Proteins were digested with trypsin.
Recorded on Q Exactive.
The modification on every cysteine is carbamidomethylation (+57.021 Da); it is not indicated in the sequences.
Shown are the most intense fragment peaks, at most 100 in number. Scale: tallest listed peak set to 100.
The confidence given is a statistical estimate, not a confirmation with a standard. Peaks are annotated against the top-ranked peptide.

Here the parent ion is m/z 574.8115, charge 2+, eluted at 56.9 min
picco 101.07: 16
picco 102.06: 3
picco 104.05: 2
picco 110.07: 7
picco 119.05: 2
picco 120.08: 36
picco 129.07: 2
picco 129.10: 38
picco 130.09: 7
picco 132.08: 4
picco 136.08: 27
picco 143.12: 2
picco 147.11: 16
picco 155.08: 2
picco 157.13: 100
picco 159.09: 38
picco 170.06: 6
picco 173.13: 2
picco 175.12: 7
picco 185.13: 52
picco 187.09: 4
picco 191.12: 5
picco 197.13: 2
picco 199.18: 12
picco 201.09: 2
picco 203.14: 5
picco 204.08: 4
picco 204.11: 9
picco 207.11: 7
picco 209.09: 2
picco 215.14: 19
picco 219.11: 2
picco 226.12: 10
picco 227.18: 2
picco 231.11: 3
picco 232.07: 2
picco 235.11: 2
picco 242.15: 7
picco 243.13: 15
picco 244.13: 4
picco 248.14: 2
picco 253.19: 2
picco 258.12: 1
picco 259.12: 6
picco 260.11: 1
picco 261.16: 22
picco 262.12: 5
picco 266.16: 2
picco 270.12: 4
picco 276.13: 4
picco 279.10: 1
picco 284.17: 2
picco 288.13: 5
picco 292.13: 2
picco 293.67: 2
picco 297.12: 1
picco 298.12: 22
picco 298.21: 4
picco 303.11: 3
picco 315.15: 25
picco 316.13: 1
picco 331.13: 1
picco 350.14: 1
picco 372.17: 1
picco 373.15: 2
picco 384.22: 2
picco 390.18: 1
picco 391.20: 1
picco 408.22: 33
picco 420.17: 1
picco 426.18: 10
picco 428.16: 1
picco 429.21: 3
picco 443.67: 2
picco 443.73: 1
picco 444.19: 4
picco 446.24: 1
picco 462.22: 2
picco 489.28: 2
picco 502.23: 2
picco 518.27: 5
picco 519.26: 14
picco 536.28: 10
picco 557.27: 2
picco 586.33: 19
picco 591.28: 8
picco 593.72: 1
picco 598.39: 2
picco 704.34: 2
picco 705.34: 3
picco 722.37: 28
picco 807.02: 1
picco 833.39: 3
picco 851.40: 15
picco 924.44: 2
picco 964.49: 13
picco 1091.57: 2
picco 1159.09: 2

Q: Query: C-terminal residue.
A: Lysine (K).

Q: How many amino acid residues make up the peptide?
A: The peptide has 9 residues.

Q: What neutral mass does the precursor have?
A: The neutral mass is 1147.608 Da, from (m/z − 1.00728) × 2.

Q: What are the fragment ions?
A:
101.07 → imm. Q
102.06 → imm. E
120.08 → imm. F
129.10 → y1-H2O
130.09 → y1-NH3
147.11 → y1
157.13 → a2
159.09 → imm. W
185.13 → b2
199.18 → int(LL-CO)
215.14 → int(LE-CO)
227.18 → int(LL)
243.13 → int(LE)
244.13 → y2-NH3
248.14 → int(QF-CO)
261.16 → y2
262.12 → int(FN)
276.13 → int(QF)
288.13 → int(EW-CO)
298.12 → int(EW-H2O)
298.21 → b3
315.15 → int(WQ)
316.13 → int(EW)
390.18 → int(QFN)
391.20 → y3-NH3
408.22 → y3
426.18 → int(EWQ-H2O)
444.19 → int(EWQ)
462.22 → int(WQF)
518.27 → y4-H2O
519.26 → y4-NH3
536.28 → y4
557.27 → int(LEWQ)
705.34 → y5-NH3
722.37 → y5
833.39 → y6-H2O
851.40 → y6
964.49 → y7

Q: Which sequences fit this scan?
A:
1. ALLEWQFNK (0.99)

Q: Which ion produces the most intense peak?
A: m/z 157.13 is assigned as a2, that is, the first 2 residues (AL), charge 1+, minus CO.

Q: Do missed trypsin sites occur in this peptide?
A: Zero missed sites.

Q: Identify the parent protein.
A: CRISPR system Cms endoribonuclease Csm3 (HMPREF9195_00771, A0AA87NRD5, Treponema medium), residues 59 to 67.

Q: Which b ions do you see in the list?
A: b2 and b3.